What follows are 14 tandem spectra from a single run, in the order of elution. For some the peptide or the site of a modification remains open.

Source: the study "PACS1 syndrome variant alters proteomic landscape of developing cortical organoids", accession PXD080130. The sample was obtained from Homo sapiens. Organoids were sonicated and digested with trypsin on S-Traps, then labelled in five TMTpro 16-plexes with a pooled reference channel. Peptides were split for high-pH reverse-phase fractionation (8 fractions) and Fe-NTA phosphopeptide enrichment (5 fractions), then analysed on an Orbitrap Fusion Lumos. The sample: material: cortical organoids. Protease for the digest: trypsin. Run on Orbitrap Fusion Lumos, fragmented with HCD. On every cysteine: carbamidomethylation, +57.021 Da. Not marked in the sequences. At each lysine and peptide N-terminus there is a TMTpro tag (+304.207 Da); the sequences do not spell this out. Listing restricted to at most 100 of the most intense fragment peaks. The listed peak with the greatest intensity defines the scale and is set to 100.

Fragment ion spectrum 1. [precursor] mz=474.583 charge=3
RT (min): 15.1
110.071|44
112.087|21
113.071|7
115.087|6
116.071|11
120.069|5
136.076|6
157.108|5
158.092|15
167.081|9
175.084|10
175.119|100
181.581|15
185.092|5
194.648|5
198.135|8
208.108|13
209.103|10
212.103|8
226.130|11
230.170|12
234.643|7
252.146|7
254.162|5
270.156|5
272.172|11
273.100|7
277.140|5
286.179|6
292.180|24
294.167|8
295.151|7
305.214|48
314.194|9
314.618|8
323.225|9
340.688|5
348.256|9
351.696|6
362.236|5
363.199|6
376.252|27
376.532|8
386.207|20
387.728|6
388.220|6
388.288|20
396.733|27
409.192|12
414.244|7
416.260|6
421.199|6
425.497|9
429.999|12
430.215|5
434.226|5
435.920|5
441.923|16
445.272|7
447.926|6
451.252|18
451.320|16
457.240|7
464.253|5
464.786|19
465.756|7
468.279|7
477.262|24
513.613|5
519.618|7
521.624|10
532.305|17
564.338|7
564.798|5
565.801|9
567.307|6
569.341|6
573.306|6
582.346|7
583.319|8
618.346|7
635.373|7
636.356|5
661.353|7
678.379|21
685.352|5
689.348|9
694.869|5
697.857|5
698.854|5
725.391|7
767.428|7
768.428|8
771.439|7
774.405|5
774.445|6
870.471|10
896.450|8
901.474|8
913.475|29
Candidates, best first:
* ASS(+79.97)PNLHRR: fair
* AS(+79.97)SPNLHRR: speculative
Fragment matches, assuming the first: 175.119: y1; 468.279: y3; 234.643: y3++; 396.733: y6++; 376.252: b1; 157.108: y1-H2O; 158.092: y1-NH3; 314.194: y2-NH3; 451.252: y3-NH3; 226.130: y3-NH3++; 564.338: y4-NH3; 678.379: y5-NH3; 388.220: y6-NH3++; 445.272: b2-H2O; 532.305: b3-H3PO4; 348.256: a1; 441.923: p-H3PO4+++; 618.346: internal PNLHR; 110.071: immonium H; 112.087: immonium R-NH3; 305.214: whole tag

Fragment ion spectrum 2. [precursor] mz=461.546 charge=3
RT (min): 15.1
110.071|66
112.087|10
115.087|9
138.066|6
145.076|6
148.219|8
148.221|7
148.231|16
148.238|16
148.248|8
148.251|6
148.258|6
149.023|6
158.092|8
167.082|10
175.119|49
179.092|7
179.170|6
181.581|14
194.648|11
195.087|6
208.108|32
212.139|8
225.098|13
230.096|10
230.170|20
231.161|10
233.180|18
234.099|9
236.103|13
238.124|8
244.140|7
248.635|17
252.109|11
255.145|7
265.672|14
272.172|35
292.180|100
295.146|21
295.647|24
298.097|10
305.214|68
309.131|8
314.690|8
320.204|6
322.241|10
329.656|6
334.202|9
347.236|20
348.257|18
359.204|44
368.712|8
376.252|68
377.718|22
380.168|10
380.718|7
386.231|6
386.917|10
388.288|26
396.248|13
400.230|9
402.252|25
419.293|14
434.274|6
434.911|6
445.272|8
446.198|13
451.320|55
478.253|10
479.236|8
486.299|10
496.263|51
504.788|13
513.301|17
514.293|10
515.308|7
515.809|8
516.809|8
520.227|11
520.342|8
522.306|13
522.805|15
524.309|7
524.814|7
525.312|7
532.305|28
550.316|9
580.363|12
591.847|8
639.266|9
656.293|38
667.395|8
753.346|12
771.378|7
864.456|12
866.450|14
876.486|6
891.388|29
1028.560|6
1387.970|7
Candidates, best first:
* ASS(+79.97)PCHSPR: fair
* AS(+79.97)SPCHSPR: speculative
Fragment matches, assuming the first: 175.119: y1; 272.172: y2; 359.204: y3; 496.263: y4; 248.635: y4++; 656.293: y5; 753.346: y6; 376.252: b1; 158.092: y1-NH3; 255.145: y2-NH3; 478.253: y4-H2O; 479.236: y4-NH3; 639.266: y5-NH3; 445.272: b2-H2O; 532.305: b3-H3PO4; 348.257: a1; 110.071: immonium H; 112.087: immonium R-NH3; 305.214: whole tag

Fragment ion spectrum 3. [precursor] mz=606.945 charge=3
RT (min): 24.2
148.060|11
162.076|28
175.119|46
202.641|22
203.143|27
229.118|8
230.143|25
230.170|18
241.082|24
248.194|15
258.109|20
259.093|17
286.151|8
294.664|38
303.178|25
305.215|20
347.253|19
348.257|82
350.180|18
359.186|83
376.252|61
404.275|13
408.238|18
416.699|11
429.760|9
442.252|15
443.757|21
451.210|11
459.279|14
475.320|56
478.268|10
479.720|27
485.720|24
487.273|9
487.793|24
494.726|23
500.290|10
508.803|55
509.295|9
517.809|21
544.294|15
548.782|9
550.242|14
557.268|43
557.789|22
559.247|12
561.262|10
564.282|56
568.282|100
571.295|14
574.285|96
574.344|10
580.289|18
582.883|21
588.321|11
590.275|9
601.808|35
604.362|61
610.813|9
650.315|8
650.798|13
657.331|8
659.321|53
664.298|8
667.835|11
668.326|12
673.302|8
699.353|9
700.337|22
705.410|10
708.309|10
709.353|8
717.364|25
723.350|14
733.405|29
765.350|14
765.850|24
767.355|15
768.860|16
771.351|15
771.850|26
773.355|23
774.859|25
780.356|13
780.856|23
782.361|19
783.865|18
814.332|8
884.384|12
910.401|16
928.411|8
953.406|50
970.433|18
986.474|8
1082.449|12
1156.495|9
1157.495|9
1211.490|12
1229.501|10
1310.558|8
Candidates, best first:
* AVEESS(+79.97)DEERQR: fair
* AVEES(+79.97)SDEERQR: speculative
Fragment matches, assuming the first: 175.119: y1; 303.178: y2; 459.279: y3; 230.143: y3++; 588.321: y4; 294.664: y4++; 717.364: y5; 359.186: y5++; 416.699: y6++; 376.252: b1; 475.320: b2; 604.362: b3; 733.405: b4; 286.151: y2-NH3; 442.252: y3-NH3; 571.295: y4-NH3; 699.353: y5-H2O; 700.337: y5-NH3; 350.180: y5-H2O++; 451.210: y7-H3PO4++; 494.726: y8-H3PO4++; 559.247: y9-H3PO4++; 673.302: y11-H3PO4++; 348.257: a1; 705.410: a4; 574.285: p-H3PO4+++; 305.215: whole tag

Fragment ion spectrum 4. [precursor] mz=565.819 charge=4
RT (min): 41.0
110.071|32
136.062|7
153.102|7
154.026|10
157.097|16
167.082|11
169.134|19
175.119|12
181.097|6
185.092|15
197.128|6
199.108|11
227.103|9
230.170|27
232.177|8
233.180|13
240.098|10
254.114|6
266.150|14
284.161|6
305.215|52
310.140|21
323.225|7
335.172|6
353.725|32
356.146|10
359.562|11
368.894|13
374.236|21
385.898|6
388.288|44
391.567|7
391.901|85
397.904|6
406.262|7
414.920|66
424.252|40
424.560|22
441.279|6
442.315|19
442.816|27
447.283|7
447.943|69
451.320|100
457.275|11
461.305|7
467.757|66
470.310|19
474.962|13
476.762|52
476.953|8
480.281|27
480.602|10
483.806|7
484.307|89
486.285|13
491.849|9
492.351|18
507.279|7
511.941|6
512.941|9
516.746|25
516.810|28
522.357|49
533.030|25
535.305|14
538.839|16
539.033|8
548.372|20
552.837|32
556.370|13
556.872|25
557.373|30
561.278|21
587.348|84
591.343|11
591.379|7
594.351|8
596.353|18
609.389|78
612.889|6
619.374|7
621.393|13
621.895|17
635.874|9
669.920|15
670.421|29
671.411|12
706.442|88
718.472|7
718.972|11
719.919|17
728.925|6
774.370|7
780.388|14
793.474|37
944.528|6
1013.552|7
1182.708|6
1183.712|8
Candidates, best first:
* TEKHS(+79.97)PVSPSAK: firm
Modified residues: phosphorylation on S5
Calculated monoisotopic mass: 2259.2446 Da
Fragment matches: 451.320: y1; 522.357: y2; 609.389: y3; 706.442: y4; 353.725: y4++; 793.474: y5; 406.262: b1; 535.305: b2; 484.307: b3++; 552.837: b4++; 368.894: b4+++; 424.560: b5+++; 591.379: y3-H2O; 587.348: b5-H3PO4++; 635.874: b6-H3PO4++; 728.925: b8-H3PO4++; 266.150: internal PVS-H2O; 284.161: internal PVS; 110.071: immonium H; 305.215: whole tag

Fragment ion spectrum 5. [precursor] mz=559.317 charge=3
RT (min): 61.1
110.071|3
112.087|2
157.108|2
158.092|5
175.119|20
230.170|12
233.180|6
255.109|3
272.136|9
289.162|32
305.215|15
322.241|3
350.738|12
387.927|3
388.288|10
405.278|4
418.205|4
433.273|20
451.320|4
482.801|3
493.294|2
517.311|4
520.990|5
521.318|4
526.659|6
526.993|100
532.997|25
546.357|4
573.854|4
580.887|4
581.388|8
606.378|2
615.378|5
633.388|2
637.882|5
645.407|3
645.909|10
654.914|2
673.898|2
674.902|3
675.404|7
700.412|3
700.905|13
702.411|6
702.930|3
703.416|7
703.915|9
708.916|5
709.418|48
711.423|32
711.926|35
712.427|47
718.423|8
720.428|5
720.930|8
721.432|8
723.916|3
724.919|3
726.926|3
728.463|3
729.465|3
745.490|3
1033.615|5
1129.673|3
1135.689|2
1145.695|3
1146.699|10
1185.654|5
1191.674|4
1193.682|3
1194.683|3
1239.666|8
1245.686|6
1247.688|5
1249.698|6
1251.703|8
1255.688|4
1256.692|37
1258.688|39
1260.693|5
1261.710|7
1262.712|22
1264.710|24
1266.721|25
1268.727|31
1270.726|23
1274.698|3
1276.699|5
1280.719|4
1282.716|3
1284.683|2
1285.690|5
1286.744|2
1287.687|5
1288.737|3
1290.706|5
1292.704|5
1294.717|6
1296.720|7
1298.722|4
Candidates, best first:
* QLKDT(+79.97)LNR: good
Modified residues: phosphorylation on T5
Calculated monoisotopic mass: 1674.9315 Da
Fragment matches: 175.119: y1; 289.162: y2; 433.273: b1; 546.357: b2; 1274.698: b5; 157.108: y1-H2O; 158.092: y1-NH3; 272.136: y2-NH3; 1145.695: y7-H3PO4; 1256.692: b5-H2O; 645.407: b6-H3PO4++; 405.278: a1; 526.659: p-H3PO4+++; 112.087: immonium R-NH3; 305.215: whole tag

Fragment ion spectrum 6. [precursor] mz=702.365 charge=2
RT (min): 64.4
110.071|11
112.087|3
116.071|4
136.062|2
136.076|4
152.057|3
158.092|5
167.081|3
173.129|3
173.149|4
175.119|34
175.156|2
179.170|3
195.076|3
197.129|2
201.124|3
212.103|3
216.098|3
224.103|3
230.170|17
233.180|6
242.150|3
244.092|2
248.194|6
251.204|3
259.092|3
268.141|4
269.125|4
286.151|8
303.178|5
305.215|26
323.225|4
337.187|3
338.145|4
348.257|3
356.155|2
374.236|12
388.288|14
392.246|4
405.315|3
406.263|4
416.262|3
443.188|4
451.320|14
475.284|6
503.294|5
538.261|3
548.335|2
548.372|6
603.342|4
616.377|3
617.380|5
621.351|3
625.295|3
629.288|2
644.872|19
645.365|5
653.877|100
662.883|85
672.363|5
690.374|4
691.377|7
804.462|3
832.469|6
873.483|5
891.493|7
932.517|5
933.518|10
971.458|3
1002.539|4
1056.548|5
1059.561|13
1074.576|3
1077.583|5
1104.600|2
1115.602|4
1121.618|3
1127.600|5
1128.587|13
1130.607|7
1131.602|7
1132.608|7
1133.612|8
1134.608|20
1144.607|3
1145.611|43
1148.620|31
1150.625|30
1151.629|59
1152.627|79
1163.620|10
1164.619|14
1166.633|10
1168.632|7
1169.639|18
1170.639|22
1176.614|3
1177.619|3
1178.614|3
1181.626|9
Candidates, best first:
* STQS(+79.97)LSLQR: fair
* S(+79.97)TQSLSLQR: speculative
Fragment matches, assuming the first: 175.119: y1; 303.178: y2; 416.262: y3; 503.294: y4; 616.377: y5; 392.246: b1; 621.351: b3; 158.092: y1-NH3; 286.151: y2-NH3; 475.284: b2-H2O; 603.342: b3-H2O; 690.374: b4-H3PO4; 112.087: immonium R-NH3; 305.215: whole tag

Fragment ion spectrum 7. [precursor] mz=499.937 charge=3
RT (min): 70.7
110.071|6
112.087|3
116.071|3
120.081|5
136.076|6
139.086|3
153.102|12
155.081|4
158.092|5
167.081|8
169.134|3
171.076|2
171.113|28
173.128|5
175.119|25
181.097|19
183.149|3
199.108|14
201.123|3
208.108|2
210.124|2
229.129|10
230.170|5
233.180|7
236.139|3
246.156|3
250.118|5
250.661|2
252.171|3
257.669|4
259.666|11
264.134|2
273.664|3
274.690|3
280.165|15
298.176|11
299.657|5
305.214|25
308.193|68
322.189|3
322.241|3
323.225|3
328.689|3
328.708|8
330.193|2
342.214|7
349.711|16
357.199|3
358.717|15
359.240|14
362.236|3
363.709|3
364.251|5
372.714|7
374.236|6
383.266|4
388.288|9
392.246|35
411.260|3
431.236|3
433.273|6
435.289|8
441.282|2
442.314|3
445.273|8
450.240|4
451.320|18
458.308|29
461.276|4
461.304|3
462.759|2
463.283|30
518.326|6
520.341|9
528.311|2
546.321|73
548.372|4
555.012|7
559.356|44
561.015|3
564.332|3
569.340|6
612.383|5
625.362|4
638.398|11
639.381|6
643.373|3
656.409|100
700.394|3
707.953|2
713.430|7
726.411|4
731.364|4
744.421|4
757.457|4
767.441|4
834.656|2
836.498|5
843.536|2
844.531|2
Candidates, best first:
* SAT(+79.97)PTPTVIAR: firm
Modified residues: phosphorylation on T3
Calculated monoisotopic mass: 1496.7924 Da
Fragment matches: 175.119: y1; 246.156: y2; 359.240: y3; 458.308: y4; 559.356: y5; 656.409: y6; 328.708: y6++; 757.457: y7; 392.246: b1; 463.283: b2; 158.092: y1-NH3; 229.129: y2-NH3; 342.214: y3-NH3; 441.282: y4-NH3; 638.398: y6-H2O; 639.381: y6-NH3; 836.498: y8-H2O; 445.273: b2-H2O; 546.321: b3-H3PO4; 643.373: b4-H3PO4; 744.421: b5-H3PO4; 364.251: a1; 435.289: a2; 171.113: internal PT-CO; 173.128: internal TV-CO; 181.097: internal PT-H2O; 199.108: internal PT; 201.123: internal TV; 280.165: internal PTV-H2O; 298.176: internal PTV; 411.260: internal PTVI; 112.087: immonium R-NH3; 305.214: whole tag

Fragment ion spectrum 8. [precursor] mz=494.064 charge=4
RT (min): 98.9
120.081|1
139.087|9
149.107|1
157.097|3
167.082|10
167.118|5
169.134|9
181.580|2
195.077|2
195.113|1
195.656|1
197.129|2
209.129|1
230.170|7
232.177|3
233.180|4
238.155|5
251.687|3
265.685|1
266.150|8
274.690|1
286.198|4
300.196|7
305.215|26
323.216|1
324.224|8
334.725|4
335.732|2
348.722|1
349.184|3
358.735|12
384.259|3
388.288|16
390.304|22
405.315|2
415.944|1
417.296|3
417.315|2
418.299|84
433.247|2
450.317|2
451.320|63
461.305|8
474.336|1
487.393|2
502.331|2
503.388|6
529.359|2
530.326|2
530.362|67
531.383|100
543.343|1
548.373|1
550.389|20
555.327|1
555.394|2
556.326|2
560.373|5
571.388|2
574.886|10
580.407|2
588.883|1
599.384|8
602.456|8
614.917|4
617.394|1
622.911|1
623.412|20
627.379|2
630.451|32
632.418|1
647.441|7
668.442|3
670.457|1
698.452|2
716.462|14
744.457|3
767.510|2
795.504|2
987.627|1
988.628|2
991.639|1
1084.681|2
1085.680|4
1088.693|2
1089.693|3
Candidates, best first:
* ILVPKS(+79.97)PVK: firm
Modified residues: phosphorylation on S6
Calculated monoisotopic mass: 1972.2308 Da
Fragment matches: 451.320: y1; 550.389: y2; 647.441: y3; 324.224: y3++; 418.299: b1; 531.383: b2; 630.451: b3; 580.407: b5++; 716.462: y4-H3PO4; 358.735: y4-H3PO4++; 574.886: y5-H3PO4++; 623.412: y6-H3PO4++; 614.917: b6-H3PO4++; 390.304: a1; 503.388: a2; 602.456: a3; 169.134: internal VP-CO; 197.129: internal VP; 530.362: internal PK; 305.215: whole tag

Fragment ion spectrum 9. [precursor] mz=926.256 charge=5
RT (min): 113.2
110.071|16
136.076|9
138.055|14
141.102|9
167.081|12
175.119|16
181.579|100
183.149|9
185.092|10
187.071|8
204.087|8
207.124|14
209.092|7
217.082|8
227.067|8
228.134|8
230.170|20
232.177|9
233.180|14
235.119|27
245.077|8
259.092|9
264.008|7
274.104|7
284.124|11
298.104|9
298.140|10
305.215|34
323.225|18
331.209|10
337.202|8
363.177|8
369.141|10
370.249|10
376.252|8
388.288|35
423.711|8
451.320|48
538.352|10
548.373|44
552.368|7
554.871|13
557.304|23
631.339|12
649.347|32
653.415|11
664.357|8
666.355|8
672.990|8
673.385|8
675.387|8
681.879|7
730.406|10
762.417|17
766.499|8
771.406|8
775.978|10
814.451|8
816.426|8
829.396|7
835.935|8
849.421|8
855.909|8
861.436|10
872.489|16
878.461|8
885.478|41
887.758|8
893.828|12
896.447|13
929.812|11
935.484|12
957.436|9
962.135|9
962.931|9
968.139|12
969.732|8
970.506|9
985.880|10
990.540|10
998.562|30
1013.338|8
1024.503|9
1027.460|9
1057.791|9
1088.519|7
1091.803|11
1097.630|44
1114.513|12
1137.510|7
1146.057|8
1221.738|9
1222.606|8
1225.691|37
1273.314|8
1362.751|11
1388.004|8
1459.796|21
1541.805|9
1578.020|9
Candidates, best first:
* SSTS(+79.97)PCGTSKS(+79.97)PNREWEVLQPAPHQVITNLPEGVR: speculative
* SSTS(+79.97)PCGTS(+79.97)KSPNREWEVLQPAPHQVITNLPEGVR: speculative
* SS(+79.97)TSPCGTSKS(+79.97)PNREWEVLQPAPHQVITNLPEGVR: speculative
* SST(+79.97)SPCGTSKS(+79.97)PNREWEVLQPAPHQVITNLPEGVR: speculative
Fragment matches, assuming the first: 175.119: y1; 331.209: y3; 557.304: y5; 885.478: y8; 998.562: y9; 1097.630: y10; 1225.691: y11; 1362.751: y12; 681.879: y12++; 1459.796: y13; 730.406: y13++; 814.451: y15++; 649.347: b4-H3PO4; 284.124: internal PEG; 363.177: internal PHQ; 110.071: immonium H; 305.215: whole tag

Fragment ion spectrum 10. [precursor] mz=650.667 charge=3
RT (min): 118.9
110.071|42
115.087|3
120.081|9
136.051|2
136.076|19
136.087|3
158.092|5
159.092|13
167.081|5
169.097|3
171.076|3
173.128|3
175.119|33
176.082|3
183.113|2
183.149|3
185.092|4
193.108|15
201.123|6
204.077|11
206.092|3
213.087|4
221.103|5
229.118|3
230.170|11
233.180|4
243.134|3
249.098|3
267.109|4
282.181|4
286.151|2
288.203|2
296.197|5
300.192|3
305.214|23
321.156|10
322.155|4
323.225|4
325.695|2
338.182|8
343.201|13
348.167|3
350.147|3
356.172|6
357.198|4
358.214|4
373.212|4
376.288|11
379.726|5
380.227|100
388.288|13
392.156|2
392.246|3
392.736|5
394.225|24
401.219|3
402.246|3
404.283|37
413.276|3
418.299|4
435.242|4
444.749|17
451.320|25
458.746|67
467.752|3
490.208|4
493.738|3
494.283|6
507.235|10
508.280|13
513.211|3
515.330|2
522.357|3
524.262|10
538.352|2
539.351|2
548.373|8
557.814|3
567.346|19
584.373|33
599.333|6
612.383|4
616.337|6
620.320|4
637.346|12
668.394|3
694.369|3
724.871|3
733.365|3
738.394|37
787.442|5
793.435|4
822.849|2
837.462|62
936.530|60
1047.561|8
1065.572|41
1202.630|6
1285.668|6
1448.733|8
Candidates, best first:
* VYT(+79.97)HEVVTLWYR: firm
Modified residues: phosphorylation on T3
Calculated monoisotopic mass: 1948.9773 Da
Fragment matches: 175.119: y1; 338.182: y2; 524.262: y3; 637.346: y4; 738.394: y5; 837.462: y6; 936.530: y7; 1065.572: y8; 1202.630: y9; 404.283: b1; 567.346: b2; 158.092: y1-NH3; 321.156: y2-NH3; 507.235: y3-NH3; 620.320: y4-NH3; 1047.561: y8-H2O; 1285.668: y10-H3PO4; 1448.733: y11-H3PO4; 724.871: y11-H3PO4++; 787.442: b4-H3PO4; 394.225: b4-H3PO4++; 458.746: b5-H3PO4++; 508.280: b6-H3PO4++; 557.814: b7-H3PO4++; 376.288: a1; 539.351: a2; 173.128: internal VT-CO; 183.113: internal VT-H2O; 201.123: internal VT; 229.118: internal EV; 249.098: internal HE-H2O; 267.109: internal HE; 282.181: internal VVT-H2O; 300.192: internal VVT; 322.155: internal WY-CO; 350.147: internal WY; 401.219: internal TLW; 413.276: internal VVTL; 110.071: immonium H; 136.076: immonium Y; 159.092: immonium W; 305.214: whole tag

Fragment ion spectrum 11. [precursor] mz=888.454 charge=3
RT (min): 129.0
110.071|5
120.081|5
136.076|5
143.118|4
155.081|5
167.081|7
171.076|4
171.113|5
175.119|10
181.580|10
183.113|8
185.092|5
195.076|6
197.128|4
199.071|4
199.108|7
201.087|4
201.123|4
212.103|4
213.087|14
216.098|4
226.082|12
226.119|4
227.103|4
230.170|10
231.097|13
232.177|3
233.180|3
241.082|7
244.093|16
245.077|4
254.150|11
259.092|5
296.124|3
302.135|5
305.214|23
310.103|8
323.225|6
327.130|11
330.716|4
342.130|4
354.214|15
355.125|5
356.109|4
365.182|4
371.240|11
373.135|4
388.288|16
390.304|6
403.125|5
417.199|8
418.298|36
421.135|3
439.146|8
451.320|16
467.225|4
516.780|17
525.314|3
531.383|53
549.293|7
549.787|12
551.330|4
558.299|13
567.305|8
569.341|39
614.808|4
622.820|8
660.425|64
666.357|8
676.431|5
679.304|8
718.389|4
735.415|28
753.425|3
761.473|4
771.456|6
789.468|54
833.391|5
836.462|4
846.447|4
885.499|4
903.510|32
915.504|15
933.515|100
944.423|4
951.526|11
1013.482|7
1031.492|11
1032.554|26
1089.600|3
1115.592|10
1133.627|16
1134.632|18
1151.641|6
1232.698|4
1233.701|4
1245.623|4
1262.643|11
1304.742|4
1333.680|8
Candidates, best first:
* LLEENETEAVTVPTPS(+79.97)PTPVR: firm
Modified residues: phosphorylation on S16
Calculated monoisotopic mass: 2662.3427 Da
Fragment matches: 175.119: y1; 371.240: y3; 569.341: y5; 833.391: y7; 417.199: y7++; 1031.492: y9; 418.298: b1; 531.383: b2; 660.425: b3; 789.468: b4; 903.510: b5; 1032.554: b6; 1262.643: b8; 1333.680: b9; 354.214: y3-NH3; 551.330: y5-H2O; 735.415: y7-H3PO4; 836.462: y8-H3PO4; 933.515: y9-H3PO4; 1013.482: y9-H2O; 1133.627: y11-H3PO4; 1232.698: y12-H3PO4; 771.456: b4-H2O; 885.499: b5-H2O; 1115.592: b7-H2O; 1245.623: b8-NH3; 390.304: a1; 761.473: a4; 143.118: internal AV-CO; 171.113: internal AV; 183.113: internal VT-H2O; 197.128: internal VP; 199.108: internal PT; 201.087: internal EA; 201.123: internal VT; 213.087: internal ET-H2O; 216.098: internal EN-CO; 226.082: internal EN-H2O; 231.097: internal ET; 241.082: internal EE-H2O; 244.093: internal EN; 259.092: internal EE; 302.135: internal TEA; 355.125: internal EEN-H2O; 373.135: internal EEN; 305.214: whole tag; 1134.632: y11-H3PO4 13C; 1233.701: y12-H3PO4 13C

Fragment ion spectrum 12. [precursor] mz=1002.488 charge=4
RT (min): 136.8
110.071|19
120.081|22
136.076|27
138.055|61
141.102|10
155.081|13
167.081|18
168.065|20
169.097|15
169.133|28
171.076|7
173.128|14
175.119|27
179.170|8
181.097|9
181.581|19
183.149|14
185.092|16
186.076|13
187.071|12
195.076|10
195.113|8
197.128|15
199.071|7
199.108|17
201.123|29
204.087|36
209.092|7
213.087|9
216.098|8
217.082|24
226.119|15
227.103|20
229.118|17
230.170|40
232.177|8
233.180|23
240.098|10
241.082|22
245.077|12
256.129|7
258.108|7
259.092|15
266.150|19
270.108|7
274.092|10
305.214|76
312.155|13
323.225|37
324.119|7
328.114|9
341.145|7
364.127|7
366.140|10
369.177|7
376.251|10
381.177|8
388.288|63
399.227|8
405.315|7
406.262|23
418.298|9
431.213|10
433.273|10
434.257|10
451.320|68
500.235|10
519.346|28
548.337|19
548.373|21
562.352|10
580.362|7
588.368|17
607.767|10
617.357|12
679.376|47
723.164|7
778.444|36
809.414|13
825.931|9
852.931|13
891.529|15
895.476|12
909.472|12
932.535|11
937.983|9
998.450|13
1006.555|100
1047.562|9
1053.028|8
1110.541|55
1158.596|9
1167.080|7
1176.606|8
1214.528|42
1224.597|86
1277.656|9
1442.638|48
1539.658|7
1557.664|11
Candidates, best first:
* TLCVIDPENRDSLGETDIDIATEDKS(+79.97)PVDT: firm
Modified residues: phosphorylation on S26
Calculated monoisotopic mass: 4005.9263 Da
Fragment matches: 431.213: y4; 406.262: b1; 519.346: b2; 679.376: b3; 778.444: b4; 891.529: b5; 1006.555: b6; 809.414: b11++; 852.931: b12++; 909.472: b13++; 937.983: b14++; 1053.028: b16++; 1110.541: b17++; 1167.080: b18++; 1224.597: b19++; 217.082: y2-H2O; 500.235: y5-H3PO4; 932.535: y6-H3PO4; 1047.562: y7-H3PO4; 1176.606: y8-H3PO4; 1277.656: y9-H3PO4; 312.155: internal PVD; 341.145: internal PEN; 364.127: internal S(+79.97)PV; 305.214: whole tag

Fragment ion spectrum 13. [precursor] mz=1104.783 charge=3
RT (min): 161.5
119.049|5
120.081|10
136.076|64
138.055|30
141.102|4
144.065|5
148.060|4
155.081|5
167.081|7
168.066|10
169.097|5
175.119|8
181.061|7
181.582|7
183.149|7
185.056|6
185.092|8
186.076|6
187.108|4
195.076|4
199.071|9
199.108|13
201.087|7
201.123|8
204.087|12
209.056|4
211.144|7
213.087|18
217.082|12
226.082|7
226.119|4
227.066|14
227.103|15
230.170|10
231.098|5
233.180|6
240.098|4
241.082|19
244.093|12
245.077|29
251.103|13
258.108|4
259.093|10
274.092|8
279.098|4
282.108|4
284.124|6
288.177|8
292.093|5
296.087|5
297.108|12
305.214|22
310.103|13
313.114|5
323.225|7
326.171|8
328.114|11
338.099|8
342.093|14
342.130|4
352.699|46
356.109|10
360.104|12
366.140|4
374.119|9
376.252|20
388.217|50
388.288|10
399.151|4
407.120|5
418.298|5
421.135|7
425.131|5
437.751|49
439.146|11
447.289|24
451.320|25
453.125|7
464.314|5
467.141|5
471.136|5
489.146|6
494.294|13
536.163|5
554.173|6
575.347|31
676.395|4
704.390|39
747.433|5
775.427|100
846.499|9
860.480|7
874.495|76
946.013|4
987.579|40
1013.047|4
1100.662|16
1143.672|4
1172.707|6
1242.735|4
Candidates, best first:
* AAQEAVLLAAENEES(+79.97)EEDEDEEDDYD: good
Modified residues: phosphorylation on S15
Calculated monoisotopic mass: 3311.3211 Da
Fragment matches: 297.108: y2; 376.252: b1; 447.289: b2; 575.347: b3; 704.390: b4; 775.427: b5; 874.495: b6; 987.579: b7; 1100.662: b8; 1242.735: b10; 279.098: y2-H2O; 676.395: a4; 747.433: a5; 846.499: a6; 342.093: internal DED-H2O; 356.109: internal EED-H2O; 360.104: internal DED; 374.119: internal EED; 489.146: internal EDED; 136.076: immonium Y; 305.214: whole tag

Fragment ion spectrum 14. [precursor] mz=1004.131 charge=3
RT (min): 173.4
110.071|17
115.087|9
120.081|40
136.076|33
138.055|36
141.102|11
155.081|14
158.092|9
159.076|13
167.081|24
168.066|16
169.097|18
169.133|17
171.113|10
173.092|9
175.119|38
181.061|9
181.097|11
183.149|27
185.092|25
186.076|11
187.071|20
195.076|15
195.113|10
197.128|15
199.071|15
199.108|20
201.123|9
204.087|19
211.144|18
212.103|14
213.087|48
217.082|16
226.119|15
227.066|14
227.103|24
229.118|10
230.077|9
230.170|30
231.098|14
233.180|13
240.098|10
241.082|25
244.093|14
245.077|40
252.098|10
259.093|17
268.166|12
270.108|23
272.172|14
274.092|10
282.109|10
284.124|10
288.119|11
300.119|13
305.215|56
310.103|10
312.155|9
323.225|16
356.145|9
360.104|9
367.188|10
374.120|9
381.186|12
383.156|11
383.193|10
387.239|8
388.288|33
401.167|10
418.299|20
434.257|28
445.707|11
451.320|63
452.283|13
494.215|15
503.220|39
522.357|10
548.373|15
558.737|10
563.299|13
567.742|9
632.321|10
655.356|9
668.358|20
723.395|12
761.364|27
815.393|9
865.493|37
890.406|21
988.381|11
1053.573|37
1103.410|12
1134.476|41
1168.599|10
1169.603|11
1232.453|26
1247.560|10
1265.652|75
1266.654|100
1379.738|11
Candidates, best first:
* EES(+79.97)EEDELGETLPDSTPLGFYLR: firm
Modified residues: phosphorylation on S3
Calculated monoisotopic mass: 3009.3705 Da
Fragment matches: 175.119: y1; 655.356: y5; 865.493: y7; 1053.573: y9; 1168.599: y10; 1265.652: y11; 434.257: b1; 563.299: b2; 988.381: b5; 1103.410: b6; 1232.453: b7; 158.092: y1-NH3; 632.321: b3-H3PO4; 761.364: b4-H3PO4; 890.406: b5-H3PO4; 1134.476: b7-H3PO4; 1247.560: b8-H3PO4; 268.166: internal PLG; 270.108: internal GET-H2O; 282.109: internal PDS-H2O; 288.119: internal GET; 300.119: internal PDS; 374.120: internal EED; 401.167: internal PDST; 120.081: immonium F; 136.076: immonium Y; 305.215: whole tag; 1169.603: y10 13C; 1266.654: y11 13C